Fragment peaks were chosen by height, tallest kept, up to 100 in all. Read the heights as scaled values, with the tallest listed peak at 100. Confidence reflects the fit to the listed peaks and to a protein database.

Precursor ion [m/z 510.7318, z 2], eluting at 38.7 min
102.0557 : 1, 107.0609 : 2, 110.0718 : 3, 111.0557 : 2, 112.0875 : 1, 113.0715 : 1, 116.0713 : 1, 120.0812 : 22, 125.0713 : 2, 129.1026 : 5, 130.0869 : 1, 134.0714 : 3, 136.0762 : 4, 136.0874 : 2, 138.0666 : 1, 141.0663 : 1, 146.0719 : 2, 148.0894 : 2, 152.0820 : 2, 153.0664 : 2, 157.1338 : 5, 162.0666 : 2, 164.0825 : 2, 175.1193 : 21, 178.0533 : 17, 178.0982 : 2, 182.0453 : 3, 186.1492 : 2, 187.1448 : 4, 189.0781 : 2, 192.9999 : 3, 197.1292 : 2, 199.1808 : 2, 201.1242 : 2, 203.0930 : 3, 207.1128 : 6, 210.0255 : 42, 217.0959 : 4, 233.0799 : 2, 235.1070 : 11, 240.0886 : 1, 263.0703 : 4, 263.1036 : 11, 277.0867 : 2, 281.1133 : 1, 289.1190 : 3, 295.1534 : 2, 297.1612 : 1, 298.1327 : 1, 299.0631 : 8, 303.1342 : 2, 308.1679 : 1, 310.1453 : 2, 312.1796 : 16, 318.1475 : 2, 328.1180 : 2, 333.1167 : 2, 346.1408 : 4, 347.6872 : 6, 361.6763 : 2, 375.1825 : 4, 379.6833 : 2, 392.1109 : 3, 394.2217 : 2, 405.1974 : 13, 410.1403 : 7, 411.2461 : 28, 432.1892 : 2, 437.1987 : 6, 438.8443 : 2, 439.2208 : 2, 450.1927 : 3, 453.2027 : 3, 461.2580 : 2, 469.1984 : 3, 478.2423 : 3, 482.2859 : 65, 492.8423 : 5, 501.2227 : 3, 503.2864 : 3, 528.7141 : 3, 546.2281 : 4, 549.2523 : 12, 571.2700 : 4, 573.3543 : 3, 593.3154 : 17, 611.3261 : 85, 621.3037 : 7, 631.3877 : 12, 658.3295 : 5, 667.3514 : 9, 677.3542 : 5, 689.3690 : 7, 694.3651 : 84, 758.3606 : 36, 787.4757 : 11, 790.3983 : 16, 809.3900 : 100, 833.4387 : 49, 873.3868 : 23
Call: FDM[Oxidation]EAVHR
Posterior probability: 99%
Mods: oxidation on M3 | Calculated mass: 1019.4495 Da | Precursor mass error: -0.4 ppm | Share of listed intensity explained: 62% | Bond coverage: 7 of 7 | Source protein: Glycoside hydrolase (CHLRE_03g171050v5, A0A2K3DX29) | Location: 107-114 | Measured neutral mass: 1019.449 Da | Peptide ends: one end was not made by the enzyme | Order taken from the database: none
Fragment assignments: 809.3900 (y7-CH4SO), 611.3261 (y5), 694.3651 (y6-CH4SO), 482.2859 (y4), 758.3606 (y6), 411.2461 (y3), 873.3868 (y7), 120.0812 (imm(F)), 175.1193 (y1), 593.3154 (y5-H2O), 312.1796 (y2), 405.1974 (y7-CH4SO²⁺), 235.1070 (a2), 263.1036 (b2), 410.1403 (b3), 437.1987 (y7²⁺), 347.6872 (y6-CH4SO²⁺), 346.1408 (b3-CH4SO), 110.0718 (imm(H)), 392.1109 (internal DM[Oxidation]E), 295.1534 (y2-NH3), 394.2217 (y3-NH3), 379.6833 (y6²⁺), 297.1612 (y5-H2O²⁺), 112.0875 (imm(R-NH3)), 102.0557 (imm(E))

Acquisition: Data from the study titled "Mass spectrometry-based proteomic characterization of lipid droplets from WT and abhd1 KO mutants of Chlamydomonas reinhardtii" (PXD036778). Organism of origin: Chlamydomonas reinhardtii. Sample details: material: isolated lipid droplets; treatment: nitrogen starvation; genotype: wild type. Protease: trypsin. Analysis was carried out on Q Exactive HF.